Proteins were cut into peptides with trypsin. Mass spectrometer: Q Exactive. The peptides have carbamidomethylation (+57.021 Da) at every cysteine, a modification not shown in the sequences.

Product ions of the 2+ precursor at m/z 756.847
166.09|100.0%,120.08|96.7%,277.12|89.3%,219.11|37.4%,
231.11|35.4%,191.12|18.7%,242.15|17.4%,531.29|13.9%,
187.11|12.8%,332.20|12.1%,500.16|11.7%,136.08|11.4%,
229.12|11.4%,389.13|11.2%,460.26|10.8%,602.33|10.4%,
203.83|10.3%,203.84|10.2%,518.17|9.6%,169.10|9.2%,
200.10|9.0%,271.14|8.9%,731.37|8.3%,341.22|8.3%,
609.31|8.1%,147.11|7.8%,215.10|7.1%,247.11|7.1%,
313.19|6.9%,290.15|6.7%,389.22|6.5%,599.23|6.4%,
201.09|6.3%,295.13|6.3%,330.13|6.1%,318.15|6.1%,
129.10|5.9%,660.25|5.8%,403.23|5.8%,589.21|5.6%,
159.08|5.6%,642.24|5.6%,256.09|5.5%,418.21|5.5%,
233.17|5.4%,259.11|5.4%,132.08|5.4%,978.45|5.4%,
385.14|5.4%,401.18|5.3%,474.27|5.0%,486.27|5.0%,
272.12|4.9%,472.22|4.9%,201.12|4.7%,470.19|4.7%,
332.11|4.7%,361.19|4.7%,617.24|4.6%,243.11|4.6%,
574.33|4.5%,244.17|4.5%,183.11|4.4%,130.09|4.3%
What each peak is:
166.09 → y1+
295.13 → y2+
219.11 → b2+
332.20 → b3+
460.26 → b4+
531.29 → b5+
602.33 → b6+
731.37 → b7+
277.12 → y2-H2O+
191.12 → a2+
574.33 → a6+
159.08 → int GT
187.11 → int DV-CO
200.10 → int QA
201.09 → int AE
201.12 → int VE-CO
215.10 → int DV
229.12 → int VE
242.15 → int IQ
271.14 → int QAA
272.12 → int AAE
313.19 → int IQA
330.13 → int DDV
332.11 → int TDD
389.13 → int GTDD
389.22 → int FIQ
120.08 → immonium F
Call: AFIQAAEGTDDVEF (very high, 99%)
Modified residues: none | Chemical formula: C67H97N15O25 | Calculated monoisotopic mass: 1511.6780 Da | Explained intensity: 67% | Bond coverage: 8 of 13 | Precursor neutral mass: 1511.679 Da | Cleavage: one end was not made by the enzyme